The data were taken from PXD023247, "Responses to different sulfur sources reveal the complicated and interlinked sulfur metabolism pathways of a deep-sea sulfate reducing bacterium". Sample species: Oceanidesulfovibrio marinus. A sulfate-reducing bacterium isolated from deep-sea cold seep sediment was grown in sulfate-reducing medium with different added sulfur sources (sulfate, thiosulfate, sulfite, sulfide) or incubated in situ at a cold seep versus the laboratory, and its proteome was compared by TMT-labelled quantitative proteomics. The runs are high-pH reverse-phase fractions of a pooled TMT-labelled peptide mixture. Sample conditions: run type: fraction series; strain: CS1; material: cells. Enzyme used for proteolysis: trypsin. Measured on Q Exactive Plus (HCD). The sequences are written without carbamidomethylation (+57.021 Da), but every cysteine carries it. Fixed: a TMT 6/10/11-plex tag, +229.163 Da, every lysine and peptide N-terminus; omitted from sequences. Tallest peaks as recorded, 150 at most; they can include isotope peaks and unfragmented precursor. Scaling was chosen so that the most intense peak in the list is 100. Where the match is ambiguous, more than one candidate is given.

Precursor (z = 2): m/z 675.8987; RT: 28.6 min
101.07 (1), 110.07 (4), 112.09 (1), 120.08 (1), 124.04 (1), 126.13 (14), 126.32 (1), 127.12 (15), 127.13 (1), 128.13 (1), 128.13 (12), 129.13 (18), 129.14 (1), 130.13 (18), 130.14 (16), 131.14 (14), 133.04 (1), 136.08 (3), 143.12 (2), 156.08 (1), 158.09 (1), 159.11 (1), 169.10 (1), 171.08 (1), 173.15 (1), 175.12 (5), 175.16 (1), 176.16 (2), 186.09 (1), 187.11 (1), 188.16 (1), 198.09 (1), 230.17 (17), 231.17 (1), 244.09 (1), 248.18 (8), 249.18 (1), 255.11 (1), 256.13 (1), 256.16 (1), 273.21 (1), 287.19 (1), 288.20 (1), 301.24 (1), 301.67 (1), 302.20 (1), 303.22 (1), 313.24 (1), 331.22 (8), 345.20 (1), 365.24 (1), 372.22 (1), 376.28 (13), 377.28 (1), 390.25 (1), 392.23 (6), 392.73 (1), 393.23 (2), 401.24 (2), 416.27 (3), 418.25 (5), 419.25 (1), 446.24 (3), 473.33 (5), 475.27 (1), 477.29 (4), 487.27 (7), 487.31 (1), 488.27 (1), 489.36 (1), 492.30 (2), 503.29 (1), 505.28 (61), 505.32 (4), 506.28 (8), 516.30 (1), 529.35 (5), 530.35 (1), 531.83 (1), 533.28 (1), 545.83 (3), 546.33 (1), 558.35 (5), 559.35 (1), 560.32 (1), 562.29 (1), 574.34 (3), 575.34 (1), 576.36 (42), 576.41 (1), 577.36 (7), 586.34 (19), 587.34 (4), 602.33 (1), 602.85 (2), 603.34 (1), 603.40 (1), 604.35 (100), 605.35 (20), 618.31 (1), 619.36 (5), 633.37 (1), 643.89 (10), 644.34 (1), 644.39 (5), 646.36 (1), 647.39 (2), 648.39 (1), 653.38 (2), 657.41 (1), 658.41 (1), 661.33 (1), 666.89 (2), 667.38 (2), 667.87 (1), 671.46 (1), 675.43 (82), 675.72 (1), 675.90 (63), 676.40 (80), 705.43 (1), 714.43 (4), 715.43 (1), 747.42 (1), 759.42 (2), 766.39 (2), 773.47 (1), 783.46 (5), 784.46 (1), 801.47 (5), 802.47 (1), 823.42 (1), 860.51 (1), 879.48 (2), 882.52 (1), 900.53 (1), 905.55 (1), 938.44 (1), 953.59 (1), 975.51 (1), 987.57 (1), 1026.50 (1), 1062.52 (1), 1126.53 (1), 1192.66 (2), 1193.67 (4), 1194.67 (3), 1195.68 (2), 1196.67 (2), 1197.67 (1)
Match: TDSISIEK [secure]
Theoretical neutral mass: 1349.7808 Da | Explained intensity: 45% | Bonds covered: 6 of 7 | Species: Oceanidesulfovibrio marinus
Marked peaks: 126.13 -> reporter ion; 127.12 -> reporter ion; 127.13 -> reporter ion; 128.13 -> reporter ion; 128.13 -> reporter ion; 129.13 -> reporter ion; 129.14 -> reporter ion; 130.13 -> reporter ion; 130.14 -> reporter ion; 131.14 -> reporter ion; 230.17 -> cleaved tag; 231.17 -> cleaved tag M+1; 303.22 -> a1; 331.22 -> b1; 376.28 -> y1; 377.28 -> y1 M+1; 401.24 -> int. SISI; 418.25 -> a2; 419.25 -> a2 M+1; 446.24 -> b2; 487.31 -> y2-H2O; 505.28 -> a3; 505.32 -> y2; 506.28 -> a3 M+1; 533.28 -> b3; 646.36 -> b4; 666.89 -> prec-H2O²⁺; 667.38 -> prec-NH3²⁺; 675.90 -> prec²⁺; 676.40 -> prec²⁺ M+1; 705.43 -> y4; 905.55 -> y6; 975.51 -> b7